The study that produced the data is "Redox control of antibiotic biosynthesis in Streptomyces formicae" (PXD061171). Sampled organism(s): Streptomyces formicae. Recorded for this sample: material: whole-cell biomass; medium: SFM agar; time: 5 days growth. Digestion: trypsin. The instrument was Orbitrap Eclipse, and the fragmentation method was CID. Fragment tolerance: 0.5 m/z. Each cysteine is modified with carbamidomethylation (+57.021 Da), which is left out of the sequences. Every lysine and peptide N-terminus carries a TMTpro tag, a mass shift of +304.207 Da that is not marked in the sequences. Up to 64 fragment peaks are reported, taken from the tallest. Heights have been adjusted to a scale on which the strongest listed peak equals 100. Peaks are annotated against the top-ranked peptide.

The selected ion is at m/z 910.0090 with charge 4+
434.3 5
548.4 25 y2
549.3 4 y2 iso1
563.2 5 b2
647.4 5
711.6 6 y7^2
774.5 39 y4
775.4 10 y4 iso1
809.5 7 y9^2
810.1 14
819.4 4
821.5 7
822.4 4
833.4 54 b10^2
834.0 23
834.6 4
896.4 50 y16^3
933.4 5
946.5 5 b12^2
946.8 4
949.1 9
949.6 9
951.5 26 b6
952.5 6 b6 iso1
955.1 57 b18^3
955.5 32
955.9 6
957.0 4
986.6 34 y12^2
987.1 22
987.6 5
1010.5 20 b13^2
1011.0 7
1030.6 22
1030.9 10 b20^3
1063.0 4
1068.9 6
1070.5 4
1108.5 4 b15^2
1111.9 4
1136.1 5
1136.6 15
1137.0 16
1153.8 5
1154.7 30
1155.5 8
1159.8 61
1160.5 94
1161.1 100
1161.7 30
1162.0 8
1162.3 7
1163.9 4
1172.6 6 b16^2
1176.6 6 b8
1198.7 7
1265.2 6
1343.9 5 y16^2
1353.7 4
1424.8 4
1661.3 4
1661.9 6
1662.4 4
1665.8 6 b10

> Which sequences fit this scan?
EETGTEPQGKPEQPVQSKPEPK
Reliability: 99%

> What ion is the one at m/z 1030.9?
mz=1030.9; ion=b20^3; description=the first 20 residues (EETGTEPQGKPEQPVQSKPE), charge 3+

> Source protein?
Putative secreted protein (KY5_1774c, A0A291Q5B0), residues 244 to 265.

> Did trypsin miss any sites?
Missed sites: 0.